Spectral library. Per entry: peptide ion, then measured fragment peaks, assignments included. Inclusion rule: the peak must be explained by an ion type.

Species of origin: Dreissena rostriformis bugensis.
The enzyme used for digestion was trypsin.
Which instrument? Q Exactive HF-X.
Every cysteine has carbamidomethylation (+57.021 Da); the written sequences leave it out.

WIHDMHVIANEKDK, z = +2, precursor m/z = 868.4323
110.0716  606 <Imm-H> / 129.1024  568 <y1-H2O> / 147.1127  130 <y1> / 159.0924  110 <Imm-W> / 244.1290  97 <y2-H2O> /
253.0935  590 <int. HD> / 262.1402  417 <y2> / 272.1756  659 <a2> / 315.1313  113 <int. ANE> / 384.1357  174 <int. HDM> /
390.2336  299 <y3> / 437.2345  477 <b3> / 483.2009  151 <int. DMHV> / 552.2584  399 <b4> / 633.3203  220 <y5> /
655.2964  121 <a5> / 683.3000  194 <b5> / 704.3553  572 <y6> / 709.8339  123 <y12-H2O²⁺> / 718.8492  999 <y12²⁺> /
775.3835  138 <y13²⁺> / 795.3729  166 <b13²⁺> / 817.4440  522 <y7> / 820.3530  366 <b6> / 859.4340  185 <parent-H2O²⁺> /
859.9233  375 <parent-NH3²⁺> / 916.5076  323 <y8> / 919.4211  417 <b7> / 1032.4994  147 <b8> / 1053.5599  403 <y9> /
1103.5426  164 <b9> / 1184.6067  385 <y10> / 1299.6309  322 <y11> / 1436.6918  189 <y12> / 1437.7021  214 <y12+i>
P(correct): 99%

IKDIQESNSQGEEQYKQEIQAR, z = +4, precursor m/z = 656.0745
101.0712  366 <Imm-Q> / 102.0553  220 <Imm-E> / 136.0757  307 <Imm-Y> / 175.1190  646 <y1> / 357.2137  154 <b3> /
374.2131  185 <y3> / 487.2984  250 <y4> / 518.2835  143 <y8²⁺> / 573.3015  143 <y9-H2O²⁺> / 598.3523  139 <b5> /
616.3420  288 <y5> / 646.8377  296 <y10²⁺> / 727.3827  187 <y6-NH3> / 739.8632  999 <y12²⁺> / 744.3971  635 <y6> /
794.8848  121 <y13-H2O²⁺> / 795.3843  434 <y13-NH3²⁺> / 847.4046  287 <y14²⁺> / 872.4951  387 <y7> / 994.4708  149 <b17-H2O²⁺> /
1035.5646  258 <y8>
P(correct): 99%